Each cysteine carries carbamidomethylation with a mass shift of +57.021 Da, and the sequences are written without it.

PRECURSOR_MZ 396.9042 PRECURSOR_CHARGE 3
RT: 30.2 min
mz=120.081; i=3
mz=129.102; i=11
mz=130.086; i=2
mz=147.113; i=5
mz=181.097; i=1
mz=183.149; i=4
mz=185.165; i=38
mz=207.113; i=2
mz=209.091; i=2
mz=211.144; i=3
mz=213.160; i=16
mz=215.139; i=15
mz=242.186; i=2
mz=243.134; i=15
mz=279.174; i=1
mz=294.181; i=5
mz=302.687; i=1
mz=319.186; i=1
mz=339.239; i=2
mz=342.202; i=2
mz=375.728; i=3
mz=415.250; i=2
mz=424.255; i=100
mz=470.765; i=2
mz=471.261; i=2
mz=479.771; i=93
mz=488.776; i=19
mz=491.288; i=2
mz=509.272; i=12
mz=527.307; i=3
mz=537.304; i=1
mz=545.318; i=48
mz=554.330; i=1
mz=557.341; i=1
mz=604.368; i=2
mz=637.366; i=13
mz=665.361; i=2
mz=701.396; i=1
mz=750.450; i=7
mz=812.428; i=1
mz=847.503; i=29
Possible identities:
1. VLEPLKSQFK: 99%
Error: -0.5 ppm; Matched intensity: 95%; Bonds covered: 8 of 9; Measured neutral mass: 1187.691 Da; Residues the ladder does not order: S7-Q8
Interpreted peaks:
y1: 147.11
y2: 294.18
y4: 509.27
y5: 637.37
y5(2+): 319.19
y6: 750.45
y6(2+): 375.73
y7: 847.50
y7(2+): 424.26
y8(2+): 488.78
y9(2+): 545.32
b2: 213.16
b3: 342.20
y1-H2O: 129.10
y1-NH3: 130.09
y7-H2O(2+): 415.25
y8-H2O(2+): 479.77
a2: 185.17
int. PL-CO: 183.15
int. PL: 211.14
int. LE-CO: 215.14
int. LK: 242.19
int. LE: 243.13
int. PLK: 339.24
int. PLKSQ: 554.33
int. PLKSQF: 701.40
immonium F: 120.08

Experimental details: Experimental condition: run type: standard. Fragment ions were generated by HCD. Source: synthetic peptides.